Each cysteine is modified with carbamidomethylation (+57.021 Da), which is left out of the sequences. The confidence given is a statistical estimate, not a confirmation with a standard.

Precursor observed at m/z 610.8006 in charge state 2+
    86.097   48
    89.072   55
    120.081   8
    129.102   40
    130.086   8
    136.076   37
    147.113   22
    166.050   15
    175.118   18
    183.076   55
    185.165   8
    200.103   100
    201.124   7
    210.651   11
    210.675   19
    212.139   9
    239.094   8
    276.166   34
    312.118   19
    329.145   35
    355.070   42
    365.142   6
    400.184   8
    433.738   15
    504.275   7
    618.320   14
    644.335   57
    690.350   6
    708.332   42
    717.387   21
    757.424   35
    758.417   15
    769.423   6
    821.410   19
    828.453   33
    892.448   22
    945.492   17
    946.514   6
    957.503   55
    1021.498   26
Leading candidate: AQEALGM(+15.99)VETR, 99%
PTMs: oxidation on M7; Chemical formula: C49H85N15O19S; Calculated monoisotopic mass: 1219.5867 Da; Precursor mass error: -0.0 ppm; Bond coverage: 7 of 10; Measured neutral mass: 1219.587 Da; Stretches of unproven order: A1-Q2, G6-M7, V8-E9
Peak labels: 175.118 (y1), 276.166 (y2), 504.275 (y4), 708.332 (y6), 821.410 (y7), 892.448 (y8), 1021.498 (y9), 200.103 (b2), 329.145 (b3), 400.184 (b4), 644.335 (y6-64), 828.453 (y8-64), 957.503 (y9-64), 183.076 (b2-17), 312.118 (b3-17), 86.097 (immonium L/I)

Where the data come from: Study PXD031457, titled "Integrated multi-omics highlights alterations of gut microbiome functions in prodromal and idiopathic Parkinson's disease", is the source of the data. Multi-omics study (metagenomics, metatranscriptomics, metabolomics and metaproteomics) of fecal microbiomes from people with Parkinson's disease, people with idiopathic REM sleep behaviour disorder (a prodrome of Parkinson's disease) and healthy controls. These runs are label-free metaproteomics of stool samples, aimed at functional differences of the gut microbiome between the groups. Recorded for this sample: organism: human gut metagenome; material: feces; clinical group: idiopathic REM sleep behaviour disorder. Proteins were proteolysed with trypsin. Mass spectrometer used: Q Exactive HF.